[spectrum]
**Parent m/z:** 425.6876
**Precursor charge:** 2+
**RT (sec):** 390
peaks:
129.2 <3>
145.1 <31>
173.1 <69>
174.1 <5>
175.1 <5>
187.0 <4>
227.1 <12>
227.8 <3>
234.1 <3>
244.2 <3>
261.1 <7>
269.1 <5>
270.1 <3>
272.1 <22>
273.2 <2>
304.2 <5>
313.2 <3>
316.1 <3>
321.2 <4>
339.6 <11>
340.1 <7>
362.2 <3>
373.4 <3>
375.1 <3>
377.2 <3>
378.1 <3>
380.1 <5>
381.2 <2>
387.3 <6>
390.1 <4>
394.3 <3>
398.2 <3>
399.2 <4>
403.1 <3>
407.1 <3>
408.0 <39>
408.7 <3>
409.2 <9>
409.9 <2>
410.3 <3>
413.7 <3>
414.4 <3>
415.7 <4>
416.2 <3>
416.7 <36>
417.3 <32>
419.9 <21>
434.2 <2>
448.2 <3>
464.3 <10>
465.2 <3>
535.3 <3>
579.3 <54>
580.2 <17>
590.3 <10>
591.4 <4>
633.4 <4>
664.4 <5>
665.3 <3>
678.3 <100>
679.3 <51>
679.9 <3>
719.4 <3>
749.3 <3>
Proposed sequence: TAVDC(cam)ER
Confidence: 99%
Modified residues: carbamidomethylation on C5; Error: -5.2 ppm; Explained intensity: 61%; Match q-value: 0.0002; From protein: hydroxymethylbilane synthase (AB1Y20_003797, A0AB34J8B4); Residues: 271-277; Protein's organism: Prymnesium parvum
Explained peaks: 145.1 a2, 173.1 b2, 244.2 a3, 272.1 b3, 304.2 y2, 339.6 y5^2, 387.3 b4, 416.7 p-18^2, 464.3 y3, 465.2 y3 isotope, 579.3 y4, 580.2 y4 isotope, 678.3 y5, 679.3 y5 isotope, 749.3 y6

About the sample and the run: This sample is of Prymnesium parvum origin. Recorded for this sample: strain: 12B1; material: lyophilized cell pellet; extract: tryptic peptides (urea/SDS lysate). Cleaved with trypsin. Fragmentation by CID; spectra measured on Orbitrap Fusion. Expect fragment mass errors of up to 0.5 m/z.